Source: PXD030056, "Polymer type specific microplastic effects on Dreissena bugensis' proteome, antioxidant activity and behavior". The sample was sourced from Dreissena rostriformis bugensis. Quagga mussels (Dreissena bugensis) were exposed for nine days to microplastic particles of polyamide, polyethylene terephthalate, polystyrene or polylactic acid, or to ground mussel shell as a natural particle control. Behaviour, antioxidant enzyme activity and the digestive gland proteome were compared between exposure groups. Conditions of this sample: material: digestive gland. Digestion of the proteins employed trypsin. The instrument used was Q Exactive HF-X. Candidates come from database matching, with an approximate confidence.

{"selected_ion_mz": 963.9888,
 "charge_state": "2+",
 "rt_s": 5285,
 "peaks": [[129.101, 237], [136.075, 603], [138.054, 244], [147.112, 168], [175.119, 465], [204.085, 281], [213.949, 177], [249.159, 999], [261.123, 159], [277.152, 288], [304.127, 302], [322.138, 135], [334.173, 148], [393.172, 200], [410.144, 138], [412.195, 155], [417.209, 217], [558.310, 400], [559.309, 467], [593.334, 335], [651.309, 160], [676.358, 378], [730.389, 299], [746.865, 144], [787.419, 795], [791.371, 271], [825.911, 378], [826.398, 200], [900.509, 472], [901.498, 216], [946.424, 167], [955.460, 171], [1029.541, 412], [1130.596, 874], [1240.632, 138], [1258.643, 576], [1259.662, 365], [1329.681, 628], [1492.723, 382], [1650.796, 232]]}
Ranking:
#1 YIGTYAQTELGHGTFIR (99%)
PTMs: none
Chemical formula: C88H131N23O26
Calculated monoisotopic mass: 1925.9636 Da
Error: -0.3 ppm
Cleavages seen: 12 of 16
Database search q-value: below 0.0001
Protein match: Acyl-coenzyme A oxidase (DPMN_183113, A0A9D4DHL7)
Location: 160-176
Order taken from the database: Y1-I2, T4-Y5, G13-T14, F15-I16
Identified fragments:
136.08: Imm-Y
175.12: y1
249.16: a2
277.15: b2
304.13: int GTY-18
322.14: int GTY
334.17: b3
393.17: int GTYA
417.21: b4-18
593.33: y5
651.31: b6-18
730.39: y6
746.87: b14(2+)
787.42: y7
825.91: y15(2+)
900.51: y8
955.46: prec-17(2+)
1029.54: y9
1130.60: y10
1240.63: y11-18
1258.64: y11
1329.68: y12
1492.72: b14
1650.80: y15